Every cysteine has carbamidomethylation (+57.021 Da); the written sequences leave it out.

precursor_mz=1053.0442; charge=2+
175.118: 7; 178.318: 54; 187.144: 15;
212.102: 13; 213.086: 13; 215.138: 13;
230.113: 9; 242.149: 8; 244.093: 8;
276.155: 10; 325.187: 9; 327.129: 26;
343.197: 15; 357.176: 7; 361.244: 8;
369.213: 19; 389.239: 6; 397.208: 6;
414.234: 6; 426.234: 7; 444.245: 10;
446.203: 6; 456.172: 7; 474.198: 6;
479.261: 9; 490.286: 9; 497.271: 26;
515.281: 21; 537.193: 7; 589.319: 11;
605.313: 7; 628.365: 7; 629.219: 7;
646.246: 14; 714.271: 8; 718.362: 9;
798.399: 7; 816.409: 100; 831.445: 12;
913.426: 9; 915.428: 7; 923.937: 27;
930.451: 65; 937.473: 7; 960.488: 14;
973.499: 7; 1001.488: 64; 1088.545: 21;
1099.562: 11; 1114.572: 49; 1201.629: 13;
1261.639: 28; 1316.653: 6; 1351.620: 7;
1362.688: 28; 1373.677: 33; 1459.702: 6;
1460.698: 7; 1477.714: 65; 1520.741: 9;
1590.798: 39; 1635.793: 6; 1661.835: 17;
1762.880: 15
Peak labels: 187.144 (a2), 212.102 (internal NP), 215.138 (b2), 230.113 (internal QT), 242.149 (internal LQ), 325.187 (b3-H2O), 327.129 (internal PND), 343.197 (b3), 361.244 (y3), 414.234 (internal LQTA), 426.234 (b4-H2O), 444.245 (b4), 456.172 (internal PNDE), 490.286 (y4), 497.271 (b5-H2O), 515.281 (b5), 605.313 (y5), 628.365 (b6), 798.399 (y7-H2O), 816.409 (y7), 913.426 (y8-NH3), 930.451 (y8), 973.499 (b9-H2O), 1001.488 (y9), 1114.572 (y10), 1261.639 (y11), 1362.688 (y12), 1459.702 (y13-H2O), 1460.698 (y13-NH3), 1477.714 (y13), 1590.798 (y14), 1661.835 (y15), 1762.880 (y16)
Match: TLQTAIDTFLANPNDETLK (0.99)
Formula: C92H149N23O33 | Precursor error: +2.4 ppm | Share of listed intensity explained: 66% | Precursor neutral mass: 2104.074 Da | Residues whose order the peaks leave open: T1-L2, P13-N14, T17-K19

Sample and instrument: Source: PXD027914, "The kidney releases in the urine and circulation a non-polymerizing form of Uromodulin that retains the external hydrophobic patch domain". The study asks whether a non-polymerizing form of uromodulin that keeps the external hydrophobic patch (THP+EHP) exists in urine and serum. Uromodulin was immunoprecipitated from human urine (after removing polymerizing THP) or from serum and digested with trypsin or chymotrypsin to map its C terminus by LC-MS/MS with different fragmentation modes. Conditions of this sample: organism: Homo sapiens; method: Orbitrap Fusion Lumos, trypsin digest, EThcD. Peptides were produced with trypsin as the protease. Spectra were acquired by HCD fragmentation.